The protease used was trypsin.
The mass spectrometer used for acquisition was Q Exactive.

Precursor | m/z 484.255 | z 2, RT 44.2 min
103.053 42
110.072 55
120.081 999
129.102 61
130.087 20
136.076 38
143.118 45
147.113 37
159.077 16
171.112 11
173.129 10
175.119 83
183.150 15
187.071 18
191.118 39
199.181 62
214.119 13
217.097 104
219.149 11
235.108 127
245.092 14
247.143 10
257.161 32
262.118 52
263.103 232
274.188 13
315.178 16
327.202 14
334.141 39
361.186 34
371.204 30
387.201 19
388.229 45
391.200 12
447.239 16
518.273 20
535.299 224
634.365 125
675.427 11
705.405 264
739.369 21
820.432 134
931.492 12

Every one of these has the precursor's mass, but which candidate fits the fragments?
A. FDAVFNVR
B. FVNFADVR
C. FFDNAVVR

A, peptide FDAVFNVR. b and y ions that find a matching peak: 9 for A, 5 for B and 3 for C.

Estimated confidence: confident, 99%
Fragment ions:
| m/z | ion |
|---|---|
| 175.119 | y1 |
| 274.188 | y2 |
| 388.229 | y3 |
| 535.299 | y4 |
| 634.365 | y5 |
| 705.405 | y6 |
| 820.432 | y7 |
| 263.103 | b2 |
| 334.141 | b3 |
| 257.161 | y2-NH3 |
| 371.204 | y3-NH3 |
| 518.273 | y4-NH3 |
| 245.092 | b2-H2O |
| 235.108 | a2 |
| 143.118 | AV-CO internal |
| 159.077 | DA-CO internal |
| 171.112 | AV internal |
| 187.071 | DA internal |
| 214.119 | NV internal |
| 219.149 | VF-CO internal |
| 247.143 | VF internal |
| 262.118 | FN internal |
| 361.186 | VFN internal |
| 120.081 | imm(F) |